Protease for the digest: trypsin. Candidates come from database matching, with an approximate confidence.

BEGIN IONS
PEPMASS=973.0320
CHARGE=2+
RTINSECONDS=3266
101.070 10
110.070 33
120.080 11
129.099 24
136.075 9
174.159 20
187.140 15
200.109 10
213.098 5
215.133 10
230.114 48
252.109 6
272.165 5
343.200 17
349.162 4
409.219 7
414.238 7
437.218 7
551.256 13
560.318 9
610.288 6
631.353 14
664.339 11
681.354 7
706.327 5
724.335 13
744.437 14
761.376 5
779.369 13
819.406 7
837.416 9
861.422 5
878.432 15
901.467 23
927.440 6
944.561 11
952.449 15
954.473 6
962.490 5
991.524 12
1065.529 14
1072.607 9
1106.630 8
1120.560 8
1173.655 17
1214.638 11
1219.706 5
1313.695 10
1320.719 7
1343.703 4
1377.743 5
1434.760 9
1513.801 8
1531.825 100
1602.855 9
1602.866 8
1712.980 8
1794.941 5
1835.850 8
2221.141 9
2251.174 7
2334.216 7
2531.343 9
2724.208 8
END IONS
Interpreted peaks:
560.318  y5
631.353  y6
744.437  y7
944.561  y9
1072.607  y10
1173.655  y11
1320.719  y12
1377.743  y13
1434.760  y14
1531.825  y15
1602.855  y16
343.200  b3
414.238  b4
1513.801  y15-H2O
187.140  a2
230.114  int. AGT
101.070  Q immonium
120.080  F immonium
First choice: TIQAPGGFTQSIIAGTLNR
Certainty: 98%
Not ruled out: none close
Formula: C85H141N25O27
Precursor mass error: +3.4 ppm
Share of listed intensity explained: 42%
Bond coverage: 11 of 18
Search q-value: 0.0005
Termini: one end was not made by the enzyme